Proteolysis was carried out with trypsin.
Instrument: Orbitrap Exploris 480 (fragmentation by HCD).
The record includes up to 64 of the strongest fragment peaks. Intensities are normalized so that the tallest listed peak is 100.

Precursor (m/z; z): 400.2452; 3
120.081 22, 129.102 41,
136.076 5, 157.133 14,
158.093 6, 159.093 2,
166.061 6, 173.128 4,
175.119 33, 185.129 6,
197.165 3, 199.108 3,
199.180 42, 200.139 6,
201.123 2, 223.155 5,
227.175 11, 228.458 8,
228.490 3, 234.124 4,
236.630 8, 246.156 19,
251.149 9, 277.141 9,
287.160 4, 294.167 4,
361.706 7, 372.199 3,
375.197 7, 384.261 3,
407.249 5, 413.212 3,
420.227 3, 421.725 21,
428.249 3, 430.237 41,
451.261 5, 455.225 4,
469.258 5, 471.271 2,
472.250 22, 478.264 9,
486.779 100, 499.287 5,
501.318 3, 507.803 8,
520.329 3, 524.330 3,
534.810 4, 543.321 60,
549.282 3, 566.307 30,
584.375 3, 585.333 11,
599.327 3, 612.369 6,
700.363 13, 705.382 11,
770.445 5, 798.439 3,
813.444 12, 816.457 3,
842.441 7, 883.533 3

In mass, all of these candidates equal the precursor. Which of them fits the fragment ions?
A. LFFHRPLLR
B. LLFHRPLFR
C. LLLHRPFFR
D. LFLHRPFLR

LLLHRPFFR, candidate C. Ion types: b and y; matched: 3 for A, 4 for B, 8 for C and 2 for D.

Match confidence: 0.99
Assigned peaks: 486.779 -> y_7++, 543.321 -> y_8++, 199.180 -> a_2, 430.237 -> y_6++, 175.119 -> y_1, 566.307 -> y_4, 120.081 -> Imm-F, 421.725 -> y_6-NH3++, 705.382 -> y_5-NH3, 227.175 -> b_2, 251.149 -> internal LH, 478.264 -> y_7-NH3++, 842.441 -> y_6-NH3, 361.706 -> y_5++, 158.093 -> y_1-NH3, 469.258 -> y_3, 223.155 -> internal LH-CO, 407.249 -> internal LHR, 294.167 -> internal HR, 534.810 -> y_8-NH3++, 287.160 -> y_6+++, 549.282 -> y_4-NH3